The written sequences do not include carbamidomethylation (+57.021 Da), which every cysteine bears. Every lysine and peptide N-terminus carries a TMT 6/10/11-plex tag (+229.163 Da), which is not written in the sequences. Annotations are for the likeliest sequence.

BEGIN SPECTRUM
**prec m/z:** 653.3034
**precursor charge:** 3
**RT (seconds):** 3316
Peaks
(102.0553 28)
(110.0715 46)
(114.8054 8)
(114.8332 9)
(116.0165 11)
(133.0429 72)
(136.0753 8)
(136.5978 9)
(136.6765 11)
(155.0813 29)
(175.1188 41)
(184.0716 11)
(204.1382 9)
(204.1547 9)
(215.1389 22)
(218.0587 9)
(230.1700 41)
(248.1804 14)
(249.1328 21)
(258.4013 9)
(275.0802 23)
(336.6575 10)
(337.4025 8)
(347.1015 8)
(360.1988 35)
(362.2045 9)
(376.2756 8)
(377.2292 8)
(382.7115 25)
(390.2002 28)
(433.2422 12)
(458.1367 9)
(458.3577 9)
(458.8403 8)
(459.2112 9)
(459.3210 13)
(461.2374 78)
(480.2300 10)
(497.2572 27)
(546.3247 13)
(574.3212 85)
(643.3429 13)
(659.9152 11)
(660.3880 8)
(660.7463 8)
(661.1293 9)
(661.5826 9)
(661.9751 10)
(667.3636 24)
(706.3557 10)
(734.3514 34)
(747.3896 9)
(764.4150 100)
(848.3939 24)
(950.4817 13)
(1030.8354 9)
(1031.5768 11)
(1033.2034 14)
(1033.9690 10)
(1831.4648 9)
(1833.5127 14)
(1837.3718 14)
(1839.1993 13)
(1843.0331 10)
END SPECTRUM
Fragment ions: 175.12 is y1; 360.20 is y3; 497.26 is y4; 249.13 is y4^2+; 667.36 is y6; 764.42 is y7; 382.71 is y7^2+; 950.48 is y9; 390.20 is b1; 461.24 is b2; 574.32 is b3; 734.35 is b4; 848.39 is b5; 480.23 is y4-NH3; 747.39 is y7-NH3; 362.20 is a1; 433.24 is a2; 546.32 is a3; 706.36 is a4; 155.08 is PG internal; 218.06 is CG internal; 275.08 is CN internal; 347.10 is CGE internal; 102.06 is imm(E); 110.07 is imm(H); 133.04 is imm(C(cam)); 230.17 is whole tag
Likeliest peptide: CALCNCGEPGLHGQR, very strong
PTMs: only the fixed ones; Chemical formula: C75[13C]4H129N26[15N]O25S3; Share of listed intensity explained: 69%; Bond coverage: 11 of 14; Protein match: Histone-lysine N-methyltransferase 2D (Kmt2d, Q6PDK2); Position in protein: 66-80; Neutral mass: 1956.888 Da

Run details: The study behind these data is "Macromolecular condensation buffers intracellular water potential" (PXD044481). The sample analysed here came from Mus musculus. Recorded for this sample: material: primary lung fibroblasts; tmt channels: control, hypoosmotic, hyperosmotic, low temperature, high temperature (duplicates) mixed in one run. Proteolysis: trypsin. Instrument: Q Exactive (fragmentation by HCD).